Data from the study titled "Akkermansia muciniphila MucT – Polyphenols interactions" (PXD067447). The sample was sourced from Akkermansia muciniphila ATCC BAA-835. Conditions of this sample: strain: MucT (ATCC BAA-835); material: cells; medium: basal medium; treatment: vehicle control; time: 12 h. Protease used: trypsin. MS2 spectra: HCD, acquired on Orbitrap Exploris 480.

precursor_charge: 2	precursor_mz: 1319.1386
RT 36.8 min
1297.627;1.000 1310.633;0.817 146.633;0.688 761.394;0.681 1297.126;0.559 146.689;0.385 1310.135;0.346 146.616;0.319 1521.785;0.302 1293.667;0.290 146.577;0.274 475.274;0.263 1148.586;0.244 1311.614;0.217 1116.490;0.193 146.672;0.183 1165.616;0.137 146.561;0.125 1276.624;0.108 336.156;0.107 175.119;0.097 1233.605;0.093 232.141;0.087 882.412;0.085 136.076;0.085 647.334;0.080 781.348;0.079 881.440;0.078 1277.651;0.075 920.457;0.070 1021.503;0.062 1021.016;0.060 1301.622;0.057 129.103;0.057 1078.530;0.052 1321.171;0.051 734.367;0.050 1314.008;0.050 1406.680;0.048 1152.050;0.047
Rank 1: TAYFNTTTTDVEGAPGLFFESRGR
Reliability: 90%
Molecular formula: C117H173N31O39 | Precursor error: +4.5 ppm | Bonds covered: 7 of 23 | Protein: Prepilin-type N-terminal cleavage/methylation domain-containing protein (Amuc_0745, B2UQ46) | Location: 122-145 | Observed mass: 2636.263 Da
Explained peaks:
175.119 → y1
232.141 → y2
475.274 → y4
1165.616 → y10
1293.667 → y12
647.334 → y12^2
1521.785 → y14
761.394 → y14^2
336.156 → b3
1116.490 → b10
734.367 → y6-NH3
1148.586 → y10-NH3
781.348 → b7-H2O
1310.135 → p-H2O^2
1310.633 → p-NH3^2
136.076 → immonium Y